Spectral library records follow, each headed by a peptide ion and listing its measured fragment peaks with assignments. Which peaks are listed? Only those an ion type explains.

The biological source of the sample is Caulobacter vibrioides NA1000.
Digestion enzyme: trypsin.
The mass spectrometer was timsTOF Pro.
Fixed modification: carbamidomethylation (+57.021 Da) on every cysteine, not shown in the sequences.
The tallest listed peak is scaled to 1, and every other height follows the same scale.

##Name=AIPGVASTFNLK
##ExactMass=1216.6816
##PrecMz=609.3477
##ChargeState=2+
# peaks
> 254.148 [0.05] <internal PGV>
> 260.195 [0.04] <y2>
> 325.189 [0.06] <internal PGVA>
> 363.168 [0.02] <internal TFN>
> 374.239 [0.03] <y3>
> 508.284 [0.04] <y10-H2O++>
> 513.269 [0.02] <internal PGVAST>
> 521.308 [0.02] <y4>
> 622.360 [0.03] <y5>
> 709.389 [0.17] <y6>
> 762.423 [0.02] <y7-H2O>
> 780.426 [0.27] <y7>
> 879.491 [0.09] <y8>
> 936.518 [0.17] <y9>
> 1033.569 [1.00] <y10>
Posterior probability: 99%

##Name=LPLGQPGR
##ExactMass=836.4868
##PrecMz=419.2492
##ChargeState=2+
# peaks
> 232.140 [0.02] <y2>
> 283.141 [0.03] <internal GQP>
> 299.171 [0.02] <internal LGQ>
> 311.182 [0.04] <y3-H2O>
> 312.166 [0.18] <y3-NH3>
> 329.192 [0.19] <y3>
> 381.250 [0.03] <b4>
> 396.222 [0.06] <internal PLGQ>
> 440.220 [0.02] <y4-NH3>
> 457.251 [0.09] <y4>
> 497.251 [0.05] <y5-NH3>
> 514.274 [1.00] <y5>
> 627.359 [0.96] <y6>
> 724.410 [0.51] <y7>
Posterior probability: 99%

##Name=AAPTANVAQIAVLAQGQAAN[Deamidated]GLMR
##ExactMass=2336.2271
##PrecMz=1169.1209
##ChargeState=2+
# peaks
> 384.224 [0.02] <a5>
> 394.203 [0.01] <b5-H2O>
> 412.222 [0.03] <b5>
> 476.269 [0.02] <y4>
> 526.255 [0.01] <b6>
> 591.298 [0.01] <y5>
> 608.305 [0.05] <b7-NH3>
> 625.328 [0.11] <b7>
> 662.329 [0.07] <y6>
> 679.334 [0.01] <b8-NH3>
> 696.368 [0.03] <b8>
> 733.369 [0.02] <y7>
> 824.439 [0.03] <b9>
> 918.448 [0.05] <y9>
> 920.497 [0.02] <b10-NH3>
> 1046.511 [0.04] <y10>
> 1107.608 [0.04] <b12>
> 1117.556 [0.04] <y11>
> 1291.726 [0.01] <b14>
> 1400.739 [0.01] <y14>
> 2195.175 [0.11] <y22>
> 2337.239 [1.00] <precursor>
Posterior probability: 98%

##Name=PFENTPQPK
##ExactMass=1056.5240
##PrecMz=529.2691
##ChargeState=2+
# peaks
> 217.134 [0.23] <a2>
> 244.165 [0.32] <y2>
> 245.127 [0.16] <b2>
> 374.170 [0.53] <b3>
> 469.276 [0.25] <y4>
> 471.735 [0.08] <y8-H2O++>
> 480.739 [0.16] <y8++>
> 520.267 [0.06] <precursor-H2O++>
> 520.759 [0.38] <precursor-NH3++>
> 570.332 [0.24] <y5>
> 571.253 [0.20] <b5-H2O>
> 589.253 [0.23] <b5>
> 684.377 [0.62] <y6>
> 795.396 [0.06] <y7-H2O>
> 796.362 [0.10] <b7-H2O>
> 797.349 [0.08] <b7-NH3>
> 813.414 [0.64] <y7>
> 960.482 [0.81] <y8>
> 1057.532 [1.00] <precursor>
Posterior probability: 99%

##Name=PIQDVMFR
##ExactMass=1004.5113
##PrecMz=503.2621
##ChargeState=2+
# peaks
> 244.091 [0.02] <internal QD>
> 305.160 [0.04] <y2-NH3>
> 322.187 [0.04] <y2>
> 339.202 [0.04] <b3>
> 343.160 [0.06] <internal QDV>
> 346.141 [0.01] <internal DVM>
> 357.178 [0.02] <internal IQD>
> 436.201 [0.04] <y3-NH3>
> 453.227 [0.14] <y3>
> 474.200 [0.02] <internal QDVM>
> 552.296 [0.31] <y4>
> 667.323 [0.33] <y5>
> 795.381 [1.00] <y6>
> 891.438 [0.02] <y7-NH3>
> 908.465 [0.32] <y7>
> 1005.520 [0.13] <precursor>
Posterior probability: 99%